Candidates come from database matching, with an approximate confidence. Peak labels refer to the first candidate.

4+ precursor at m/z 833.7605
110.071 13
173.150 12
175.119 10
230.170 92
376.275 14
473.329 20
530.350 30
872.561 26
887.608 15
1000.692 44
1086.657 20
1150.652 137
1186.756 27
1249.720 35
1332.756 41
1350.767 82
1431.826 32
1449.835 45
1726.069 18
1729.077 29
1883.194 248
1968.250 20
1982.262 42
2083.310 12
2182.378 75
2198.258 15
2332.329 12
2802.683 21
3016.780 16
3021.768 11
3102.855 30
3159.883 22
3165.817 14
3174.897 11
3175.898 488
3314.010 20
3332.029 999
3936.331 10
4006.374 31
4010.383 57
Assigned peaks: 230.170 whole tag, 376.275 y1, 473.329 y2, 530.350 y3, 872.561 b4, 887.608 y4, 1000.692 y5, 1150.652 b6, 1186.756 y7, 1249.720 b7, 1332.756 b8-18, 1350.767 b8, 1431.826 b9-18, 1449.835 b9, 1883.194 y11, 1982.262 y12, 2083.310 y13, 2182.378 y14, 2332.329 b15, 2802.683 b17, 3332.029 p
Ranked matches: {"[TMT6plex]-VK[TMT6plex]GEYDVTVPK[TMT6plex]LEGELK[TMT6plex]GPK[TMT6plex]": "99%"}
Modified residues: a TMT 6/10/11-plex tag on the N-terminus, a TMT 6/10/11-plex tag on K2, a TMT 6/10/11-plex tag on K11, a TMT 6/10/11-plex tag on K17 and a TMT 6/10/11-plex tag on K20
Monoisotopic mass: 3331.0141 Da
Precursor mass error: -0.4 ppm
Share of listed intensity explained: 71%
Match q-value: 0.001
Protein match: Neuroblast differentiation-associated protein AHNAK (AHNAK, Q09666)
Residues: 711-730
Species: Homo sapiens
Neutral mass: 3331.013 Da
Residues the ladder does not order: V1-E4, Y5-D6, P10-E13, G14-E15

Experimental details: Sample species: Homo sapiens. Recorded for this sample: material: esophageal biopsy; multiplexed: Barrett's esophagus, paired adjacent normal and non-Barrett's control biopsies. Proteolysis: trypsin. Recorded on Q Exactive HF-X. The software merged each recognised isotope cluster into one peak at charge 1.